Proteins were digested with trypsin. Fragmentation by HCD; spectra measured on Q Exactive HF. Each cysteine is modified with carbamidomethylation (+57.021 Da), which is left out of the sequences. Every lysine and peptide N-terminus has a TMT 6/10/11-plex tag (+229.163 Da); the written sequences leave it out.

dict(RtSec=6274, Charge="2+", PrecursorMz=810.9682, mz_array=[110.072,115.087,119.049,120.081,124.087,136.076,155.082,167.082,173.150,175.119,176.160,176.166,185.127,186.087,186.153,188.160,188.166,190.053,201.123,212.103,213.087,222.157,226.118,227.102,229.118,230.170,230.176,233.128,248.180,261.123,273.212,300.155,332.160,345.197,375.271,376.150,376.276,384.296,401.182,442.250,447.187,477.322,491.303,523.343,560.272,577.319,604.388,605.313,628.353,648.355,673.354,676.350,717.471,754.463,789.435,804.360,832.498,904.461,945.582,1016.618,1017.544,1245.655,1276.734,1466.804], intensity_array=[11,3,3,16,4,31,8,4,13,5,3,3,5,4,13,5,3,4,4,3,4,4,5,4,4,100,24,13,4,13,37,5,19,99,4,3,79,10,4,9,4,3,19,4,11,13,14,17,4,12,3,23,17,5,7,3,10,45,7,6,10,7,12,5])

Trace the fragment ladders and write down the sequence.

Precursor m/z 810.9682, charge 2+, neutral mass 1619.922 Da.

Start at 19.018 (water plus a proton) and follow the y series from the C-terminus:
y1 376.276: +357.258 = K(+229.16)
y2 491.303: +115.027 = D
y3 604.388: +113.085 = L/I
y4 717.471: +113.083 = L/I
y5 832.498: +115.027 = D
y6 945.582: +113.084 = L/I
y7 1016.618: +71.036 = A
y9 1276.734: +260.116 = maybe L/I + M(+15.99), or P + Y; order not shown
Delta (MH+ - last y): 344.20 = D with the terminal +229.16

For the b series, read from the N-terminus and start from a proton (1.007):
b1 345.197: +344.190 = D with the terminal +229.16
b2 442.250: +97.053 = P
b3 605.313: +163.063 = Y
b4 676.350: +71.037 = A
b5 789.435: +113.085 = L/I
b6 904.461: +115.026 = D
b7 1017.544: +113.083 = L/I
b9 1245.655: +228.111 = maybe D + L/I, or E + V, or M + P; order not shown
The whole peptide (MH+ - H2O) lies 357.26 above the last b ion, matching K(+229.16)

The peptide DPYALDLIDK is the match, with a theoretical mass of 1619.918 Da. The masses do not tell L from I, so that choice is not read from the ladders.

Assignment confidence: almost certain, 99%
Ion assignments:
Imm-Y 136.08
AL internal 185.13
LD-CO internal 201.12
LD internal 229.12
whole tag 230.17
PY-CO internal 233.13
PY internal 261.12
ALD internal 300.16
PYA internal 332.16
b(1) 345.20
y(1) 376.28
b(2) 442.25
y(2) 491.30
PYALD internal 560.27
a(3) 577.32
y(3) 604.39
b(3) 605.31
a(4) 648.36
PYALDL internal 673.35
b(4) 676.35
y(4) 717.47
b(5) 789.44
y(5) 832.50
b(6) 904.46
y(6) 945.58
y(7) 1016.62
b(7) 1017.54
b(9) 1245.66
y(9) 1276.73